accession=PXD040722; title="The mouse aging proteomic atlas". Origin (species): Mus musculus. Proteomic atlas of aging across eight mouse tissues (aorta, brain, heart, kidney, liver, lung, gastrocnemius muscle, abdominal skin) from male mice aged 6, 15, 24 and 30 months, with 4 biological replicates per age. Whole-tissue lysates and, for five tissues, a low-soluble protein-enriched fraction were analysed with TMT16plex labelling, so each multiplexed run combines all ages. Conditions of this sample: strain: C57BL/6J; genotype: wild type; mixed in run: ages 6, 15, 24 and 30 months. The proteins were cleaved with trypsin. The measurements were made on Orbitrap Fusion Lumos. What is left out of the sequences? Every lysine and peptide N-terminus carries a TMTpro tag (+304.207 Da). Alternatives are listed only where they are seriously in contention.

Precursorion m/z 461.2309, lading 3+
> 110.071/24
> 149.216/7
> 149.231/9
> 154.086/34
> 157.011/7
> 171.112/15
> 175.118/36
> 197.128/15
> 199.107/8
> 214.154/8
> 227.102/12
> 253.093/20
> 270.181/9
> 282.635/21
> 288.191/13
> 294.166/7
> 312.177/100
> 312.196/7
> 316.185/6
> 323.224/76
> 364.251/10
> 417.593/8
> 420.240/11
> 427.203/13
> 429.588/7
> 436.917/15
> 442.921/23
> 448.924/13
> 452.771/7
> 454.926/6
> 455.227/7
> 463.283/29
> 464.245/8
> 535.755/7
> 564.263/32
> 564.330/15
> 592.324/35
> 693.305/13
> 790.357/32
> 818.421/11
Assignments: 175.118 y(1) | 312.177 y(2) | 427.203 y(3) | 564.263 y(4) | 282.635 y(4)^2 | 693.305 y(5) | 790.357 y(6) | 463.283 b(2) | 592.324 b(3) | 818.421 b(5) | 535.755 b(7)^2 | 294.166 y(2)-18 | 564.330 a(3) | 455.227 precursor-18^3 | 199.107 internal-EP-28 | 227.102 internal-EP | 253.093 internal-HD | 110.071 imm(H)
Candidates, best first:
* ASEPEHDHR | 99%
PTMs: only the fixed ones
Elemental formula: C51[13C]7H89N17[15N]2O20
Theoretical neutral mass: 1380.6707 Da
Matched intensity: 58%
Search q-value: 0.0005
Protein match: Cytochrome c1, heme protein, mitochondrial (Cyc1, Q9D0M3)
Position in protein: 277-285
Protein's organism: Mus musculus
Observed mass: 1380.671 Da
Peptide ends: one end was not made by the enzyme
Order not fixed by the main ion series: A1-S2